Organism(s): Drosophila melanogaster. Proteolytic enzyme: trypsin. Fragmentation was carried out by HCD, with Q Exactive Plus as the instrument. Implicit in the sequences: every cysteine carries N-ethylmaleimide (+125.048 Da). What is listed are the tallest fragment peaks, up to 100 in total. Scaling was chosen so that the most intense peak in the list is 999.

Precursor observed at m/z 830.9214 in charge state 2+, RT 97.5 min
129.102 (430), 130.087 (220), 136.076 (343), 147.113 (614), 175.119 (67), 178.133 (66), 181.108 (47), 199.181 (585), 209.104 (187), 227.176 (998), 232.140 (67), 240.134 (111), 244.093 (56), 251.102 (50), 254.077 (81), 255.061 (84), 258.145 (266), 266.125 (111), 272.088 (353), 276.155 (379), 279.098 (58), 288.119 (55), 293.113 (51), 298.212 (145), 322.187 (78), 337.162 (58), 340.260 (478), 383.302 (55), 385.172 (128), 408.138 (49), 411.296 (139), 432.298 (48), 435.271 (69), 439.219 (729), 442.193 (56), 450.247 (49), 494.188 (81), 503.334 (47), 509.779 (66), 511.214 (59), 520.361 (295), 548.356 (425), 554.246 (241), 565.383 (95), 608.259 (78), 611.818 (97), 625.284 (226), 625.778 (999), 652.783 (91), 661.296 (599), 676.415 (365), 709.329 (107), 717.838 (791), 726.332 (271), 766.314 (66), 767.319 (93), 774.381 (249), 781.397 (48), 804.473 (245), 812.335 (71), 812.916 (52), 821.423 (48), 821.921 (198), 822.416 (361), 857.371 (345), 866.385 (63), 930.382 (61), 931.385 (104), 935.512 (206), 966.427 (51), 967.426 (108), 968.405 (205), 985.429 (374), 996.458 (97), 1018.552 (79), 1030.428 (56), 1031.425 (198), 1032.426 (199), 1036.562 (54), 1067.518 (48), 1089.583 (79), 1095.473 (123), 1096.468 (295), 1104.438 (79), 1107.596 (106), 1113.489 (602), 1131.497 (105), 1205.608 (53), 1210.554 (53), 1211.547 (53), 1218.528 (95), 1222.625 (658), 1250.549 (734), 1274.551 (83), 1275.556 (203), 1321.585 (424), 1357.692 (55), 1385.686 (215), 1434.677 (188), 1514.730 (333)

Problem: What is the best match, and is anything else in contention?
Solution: LLLAHQQMTADYEK
Reliability: 99%

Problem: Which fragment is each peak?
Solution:
y1 147.11
y2 276.16
y3 439.22
y4 554.25
y5 625.28
y6 726.33
y7 857.37
y8 985.43
y9 1113.49
y10 1250.55
y10++ 625.78
y11 1321.59
y11++ 661.30
y12 1434.68
y12++ 717.84
y13++ 774.38
b2 227.18
b3 340.26
b4 411.30
b5 548.36
b6 676.42
b7 804.47
b8 935.51
b9 1036.56
b10 1107.60
b11 1222.63
b11++ 611.82
b12 1385.69
b13 1514.73
y1-H2O 129.10
y1-NH3 130.09
y2-H2O 258.15
y5-NH3 608.26
y8-H2O 967.43
y8-NH3 968.41
y9-H2O 1095.47
y9-NH3 1096.47
y11-NH3++ 652.78
y12-NH3++ 709.33
b9-H2O 1018.55
b9-H2O++ 509.78
b10-H2O 1089.58
b11-NH3 1205.61
a2 199.18
a4 383.30
a5 520.36
a12 1357.69
p-H2O++ 821.92
p-NH3++ 822.42
internal AH-CO 181.11
internal AH 209.10
internal DY-CO 251.10
internal HQ 266.13
internal DY 279.10
internal TAD 288.12
internal YE 293.11
internal LLA 298.21
internal LAH 322.19
internal AHQ 337.16
internal DYE 408.14
internal LLAH 435.27
internal LAHQ 450.25
Imm-Y 136.08

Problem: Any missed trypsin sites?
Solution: Zero.

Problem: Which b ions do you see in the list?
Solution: b2, b3, b4, b5, b6, b7, b8, b9, b10, b11, b12 and b13.